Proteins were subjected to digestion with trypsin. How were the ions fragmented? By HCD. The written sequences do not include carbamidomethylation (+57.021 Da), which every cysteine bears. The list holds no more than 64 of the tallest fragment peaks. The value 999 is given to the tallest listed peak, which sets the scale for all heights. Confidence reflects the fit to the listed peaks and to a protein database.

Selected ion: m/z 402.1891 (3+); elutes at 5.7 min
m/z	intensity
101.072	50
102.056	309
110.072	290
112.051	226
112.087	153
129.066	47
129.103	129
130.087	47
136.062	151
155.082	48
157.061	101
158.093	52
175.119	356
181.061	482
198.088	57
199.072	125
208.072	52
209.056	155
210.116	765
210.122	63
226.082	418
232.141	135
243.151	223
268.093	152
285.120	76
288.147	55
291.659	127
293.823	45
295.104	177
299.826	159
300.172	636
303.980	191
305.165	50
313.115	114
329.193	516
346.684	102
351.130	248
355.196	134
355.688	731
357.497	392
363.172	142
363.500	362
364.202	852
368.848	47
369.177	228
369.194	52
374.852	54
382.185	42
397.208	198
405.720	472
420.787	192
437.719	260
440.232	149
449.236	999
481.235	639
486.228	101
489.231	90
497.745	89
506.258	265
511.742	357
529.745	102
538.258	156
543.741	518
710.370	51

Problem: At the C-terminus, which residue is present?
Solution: Arginine (R).

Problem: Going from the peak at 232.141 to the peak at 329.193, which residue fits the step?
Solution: The gap amounts to 97.052; the matching residue is proline (P) at residue mass 97.053.

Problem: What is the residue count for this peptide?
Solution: 10 amino acid residues.

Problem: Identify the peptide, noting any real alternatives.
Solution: ENSM[+15.9949]QNRPGR
P(correct): 99%
Runners-up: -

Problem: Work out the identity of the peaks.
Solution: 101.072 immonium Q, 102.056 a1, 112.087 immonium R-NH3, 158.093 y1-NH3, 175.119 y1, 226.082 b2-H2O, 232.141 y2, 243.151 y4²⁺, 291.659 y5-NH3²⁺, 300.172 y5²⁺, 313.115 b3-H2O, 329.193 y3, 355.688 y6-NH3²⁺, 364.202 y6²⁺, 405.720 y7-CH4SO²⁺, 437.719 y7²⁺, 449.236 y8-CH4SO²⁺, 481.235 y8²⁺, 506.258 y9-CH4SO²⁺, 529.745 y9-NH3²⁺, 538.258 y9²⁺, 710.370 y6-NH3